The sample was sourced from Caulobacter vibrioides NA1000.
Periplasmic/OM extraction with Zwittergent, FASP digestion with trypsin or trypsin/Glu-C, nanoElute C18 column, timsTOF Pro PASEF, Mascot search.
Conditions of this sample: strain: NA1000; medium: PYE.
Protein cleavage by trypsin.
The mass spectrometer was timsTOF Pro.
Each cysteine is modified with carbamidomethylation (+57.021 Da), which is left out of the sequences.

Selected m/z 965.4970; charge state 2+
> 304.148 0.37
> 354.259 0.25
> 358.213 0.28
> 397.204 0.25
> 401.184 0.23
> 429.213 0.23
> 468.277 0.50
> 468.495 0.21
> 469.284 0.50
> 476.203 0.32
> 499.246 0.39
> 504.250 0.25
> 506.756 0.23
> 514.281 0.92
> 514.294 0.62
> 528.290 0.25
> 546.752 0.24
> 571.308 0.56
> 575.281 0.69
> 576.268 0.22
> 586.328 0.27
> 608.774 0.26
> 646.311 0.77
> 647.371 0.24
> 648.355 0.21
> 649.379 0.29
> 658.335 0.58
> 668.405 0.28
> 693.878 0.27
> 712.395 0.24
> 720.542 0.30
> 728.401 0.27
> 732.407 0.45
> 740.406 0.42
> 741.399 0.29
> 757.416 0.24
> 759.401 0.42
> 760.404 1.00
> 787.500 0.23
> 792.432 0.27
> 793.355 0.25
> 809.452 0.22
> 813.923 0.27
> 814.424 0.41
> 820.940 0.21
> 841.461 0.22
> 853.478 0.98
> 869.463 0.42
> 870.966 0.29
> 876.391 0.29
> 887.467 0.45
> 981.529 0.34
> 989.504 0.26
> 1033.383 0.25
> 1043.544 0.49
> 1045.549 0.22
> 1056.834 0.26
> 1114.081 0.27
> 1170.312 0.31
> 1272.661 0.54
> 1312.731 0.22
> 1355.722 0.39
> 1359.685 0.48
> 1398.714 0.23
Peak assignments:
- 304.15: y3+
- 514.28: y5+
- 571.31: y6+
- 658.34: y7+
- 757.42: y8+
- 1043.54: y11+
- 1355.72: y14+
- 575.28: b6+
- 646.31: b7+
- 759.40: b8+
- 887.47: b9+
- 1045.55: b11+
- 1272.66: b13+
- 1359.69: b14+
- 741.40: b8-H2O+
- 869.46: b9-H2O+
- 1398.71: b15-H2O+
Possible peptides:
- VADAAFALQTGQVSGPIIGD (99%)
Modified residues: none; Calculated mass: 1928.9844 Da; Precursor mass error: -2.5 ppm; Bonds covered: 10 of 19; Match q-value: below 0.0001; Species: Caulobacter vibrioides; Precursor neutral mass: 1928.979 Da; Order taken from the database: V1-F6, T10-G11, P16-I17, I18-D20